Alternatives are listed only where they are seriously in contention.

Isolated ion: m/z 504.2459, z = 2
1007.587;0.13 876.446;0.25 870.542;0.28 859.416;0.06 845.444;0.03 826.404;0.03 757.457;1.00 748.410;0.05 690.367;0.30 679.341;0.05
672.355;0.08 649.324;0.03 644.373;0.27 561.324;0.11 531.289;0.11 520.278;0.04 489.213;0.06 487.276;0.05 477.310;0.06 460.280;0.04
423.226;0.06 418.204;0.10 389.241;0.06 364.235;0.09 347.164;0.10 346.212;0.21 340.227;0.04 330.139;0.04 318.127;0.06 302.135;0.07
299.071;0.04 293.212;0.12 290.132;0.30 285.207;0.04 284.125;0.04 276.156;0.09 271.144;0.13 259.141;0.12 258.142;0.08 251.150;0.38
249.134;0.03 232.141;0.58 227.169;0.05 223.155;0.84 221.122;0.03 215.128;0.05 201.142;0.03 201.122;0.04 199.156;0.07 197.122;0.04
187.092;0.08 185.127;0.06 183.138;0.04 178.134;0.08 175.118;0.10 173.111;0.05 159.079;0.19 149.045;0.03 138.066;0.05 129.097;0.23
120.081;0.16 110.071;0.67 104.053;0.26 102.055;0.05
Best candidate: MWETAIEK - 99%
Elemental formula: C45H70N10O14S | Calculated mass: 1006.4794 Da | Share of listed intensity explained: 19% | Bond coverage: 6 of 7 | Order not shown by the fragments: E7-K8
Ions assigned: 276.156 (y2) | 389.241 (y3) | 460.280 (y4) | 561.324 (y5) | 690.367 (y6) | 876.446 (y7) | 318.127 (b2) | 258.142 (y2-H2O) | 672.355 (y6-H2O) | 859.416 (y7-NH3) | 290.132 (a2) | 102.055 (imm E) | 104.053 (imm M)
Likely co-fragmented peptide: HIILLADGR (2+), giving 175.118 (y1) | 232.141 (y2) | 251.150 (b2) | 364.235 (b3) | 418.204 (y4) | 531.289 (y5) | 644.373 (y6) | 757.457 (y7) | 870.542 (y8)

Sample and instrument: enzyme=trypsin.